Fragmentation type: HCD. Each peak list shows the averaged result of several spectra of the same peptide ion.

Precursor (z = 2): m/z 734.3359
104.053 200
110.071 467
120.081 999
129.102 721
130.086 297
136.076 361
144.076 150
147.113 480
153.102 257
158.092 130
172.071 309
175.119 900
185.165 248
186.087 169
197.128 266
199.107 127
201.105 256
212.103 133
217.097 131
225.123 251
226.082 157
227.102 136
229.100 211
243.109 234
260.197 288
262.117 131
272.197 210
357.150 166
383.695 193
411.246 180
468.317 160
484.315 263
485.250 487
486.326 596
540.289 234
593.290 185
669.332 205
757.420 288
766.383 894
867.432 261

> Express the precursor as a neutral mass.
Mass (neutral) 1466.657 Da, computed as (m/z − 1.00728) × 2.

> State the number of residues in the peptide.
It has 13 residues.

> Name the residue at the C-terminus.
It is arginine (R).

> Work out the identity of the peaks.
mz,ion
175.12,y(1)
411.25,y(3)
540.29,y(4)
669.33,y(5)
766.38,y(6)
383.70,y(6)²⁺
867.43,y(7)
172.07,b(2)
243.11,b(3)
357.15,b(4)
158.09,y(1)-NH3
226.08,b(3)-NH3
144.08,a(2)
104.05,imm M
110.07,imm H

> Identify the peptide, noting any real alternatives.
NGANPM(ox)TPEEVHR, 98%

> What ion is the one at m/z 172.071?
mz=172.071; ion=b(2); description=the first 2 residues (NG), charge 1+

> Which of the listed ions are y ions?
y1, y3, y4, y5, y6 and y7.